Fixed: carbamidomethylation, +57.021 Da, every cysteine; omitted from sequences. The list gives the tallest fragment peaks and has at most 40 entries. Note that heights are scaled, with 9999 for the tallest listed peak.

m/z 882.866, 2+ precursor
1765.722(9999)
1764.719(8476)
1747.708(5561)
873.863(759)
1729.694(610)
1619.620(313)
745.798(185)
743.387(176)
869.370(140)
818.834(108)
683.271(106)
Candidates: {"EAGAAPEASANPEAVAEK plus an iron(III) ion in place of three protons (+52.911 Da), site not determined": 0.40, "anything else": 0.60}
Precursor neutral mass: 1763.717 Da
Matched peaks: 1765.72 = precursor M+1 | 1764.72 = precursor | 873.86 = precursor-H2O^2 | 745.80 = y15-NH3^2 | 743.39 = y7 | 683.27 = y13^2

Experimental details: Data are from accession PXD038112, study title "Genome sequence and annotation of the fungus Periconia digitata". The sample is from Periconia digitata. Sample conditions: strain: Y3 (CNCM I-4278); material: mycelium. Peptides were produced with trypsin as the protease. MS instrument: timsTOF Pro.